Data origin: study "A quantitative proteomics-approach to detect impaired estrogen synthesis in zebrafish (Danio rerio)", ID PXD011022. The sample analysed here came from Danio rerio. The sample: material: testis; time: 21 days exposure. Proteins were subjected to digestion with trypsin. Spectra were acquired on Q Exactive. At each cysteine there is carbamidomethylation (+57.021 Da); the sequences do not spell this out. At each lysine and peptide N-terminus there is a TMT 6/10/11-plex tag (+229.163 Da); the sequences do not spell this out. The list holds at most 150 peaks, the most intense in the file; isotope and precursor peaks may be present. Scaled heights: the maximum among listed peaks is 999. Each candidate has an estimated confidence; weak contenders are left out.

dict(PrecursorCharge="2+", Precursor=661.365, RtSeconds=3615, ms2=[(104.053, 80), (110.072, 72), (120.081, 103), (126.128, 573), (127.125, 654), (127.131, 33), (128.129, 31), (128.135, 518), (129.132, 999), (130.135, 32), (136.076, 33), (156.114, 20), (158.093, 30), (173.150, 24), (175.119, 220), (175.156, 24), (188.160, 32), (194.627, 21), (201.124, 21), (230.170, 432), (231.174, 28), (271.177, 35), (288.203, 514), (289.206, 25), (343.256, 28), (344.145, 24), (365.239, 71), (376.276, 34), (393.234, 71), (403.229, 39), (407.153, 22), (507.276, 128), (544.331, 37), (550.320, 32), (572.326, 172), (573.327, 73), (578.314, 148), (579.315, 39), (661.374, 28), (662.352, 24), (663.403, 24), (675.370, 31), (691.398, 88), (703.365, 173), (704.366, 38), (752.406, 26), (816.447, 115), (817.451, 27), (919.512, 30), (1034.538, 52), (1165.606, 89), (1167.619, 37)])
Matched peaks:
y1 +R 175.119
y2 +L 288.203
y3 +D 403.229
b1 +Y 393.234
b2 +N 507.276
b3 +A 578.314
b4 +I 691.398
b6 +LD 919.512
b7 +D 1034.538
y1-NH3 158.093
y2-NH3 271.177
a1 365.239
a3 550.320
a4 663.403
precursor(2+) 661.374
internal LDD 344.145
immonium Y 136.076
whole tag 230.170
tag reporter 126.128
tag reporter 127.125
tag reporter 127.131
tag reporter 128.129
tag reporter 128.135
tag reporter 129.132
tag reporter 130.135
whole tag iso1 231.174
y2 iso1 289.206
b3 iso1 579.315
Best match: YNAILDDLR [almost certain, 99%]
Monoisotopic mass: 1320.7241 Da
Intensity explained: 79%
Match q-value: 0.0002
Protein: Keratin, type I cytoskeletal 18b (krt18b, Q6PHE4)
Species: Danio rerio
Stretches of unproven order: L5-D6